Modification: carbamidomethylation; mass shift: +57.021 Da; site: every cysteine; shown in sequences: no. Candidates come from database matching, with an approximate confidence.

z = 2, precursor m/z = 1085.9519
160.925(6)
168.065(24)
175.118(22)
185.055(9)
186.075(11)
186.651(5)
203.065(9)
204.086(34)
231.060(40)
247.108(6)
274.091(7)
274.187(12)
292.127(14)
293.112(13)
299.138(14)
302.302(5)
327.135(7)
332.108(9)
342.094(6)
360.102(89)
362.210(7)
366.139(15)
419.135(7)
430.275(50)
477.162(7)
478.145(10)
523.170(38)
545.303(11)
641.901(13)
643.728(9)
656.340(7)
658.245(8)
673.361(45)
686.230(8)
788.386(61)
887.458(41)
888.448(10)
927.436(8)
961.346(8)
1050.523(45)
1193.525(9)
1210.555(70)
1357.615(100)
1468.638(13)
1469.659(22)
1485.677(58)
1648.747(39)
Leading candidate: DDEYYQFCYVDQDGVVR
Assignment confidence: 0.99
Lower-ranked matches: -
Mods: only the fixed ones
Elemental formula: C95H131N23O34S
Theoretical neutral mass: 2169.8949 Da
Cleavages seen: 14 of 16
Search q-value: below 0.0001
From protein: Calcium-binding and coiled-coil domain-containing protein 2 (CALCOCO2, A0A8C0LWK6)
Taxon: Canis lupus
Measured neutral mass: 2169.889 Da
Order not fixed by the main ion series: G14-V15
Fragment assignments: 175.12 = y1; 203.07 = a2; 231.06 = b2; 274.19 = y2; 292.13 = int. YQ; 293.11 = int. EY; 299.14 = int. YY-CO; 327.14 = int. YY; 332.11 = a3; 342.09 = b3-H2O; 360.10 = b3; 430.28 = y4; 523.17 = b4; 545.30 = y5; 656.34 = y6-NH3; 673.36 = y6; 686.23 = b5; 788.39 = y7; 887.46 = y8; 961.35 = b7; 1050.52 = y9; 1193.53 = y10-NH3; 1210.56 = y10; 1357.62 = y11; 1468.64 = y12-NH3; 1485.68 = y12; 1648.75 = y13

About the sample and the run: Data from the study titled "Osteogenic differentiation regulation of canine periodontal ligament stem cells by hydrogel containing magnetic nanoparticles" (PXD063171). The biological material was derived from Canis lupus lupus. Experimental condition: material: periodontal ligament stem cells. The protein sample was treated with trypsin for digestion. Tandem mass spectra were obtained on Q Exactive.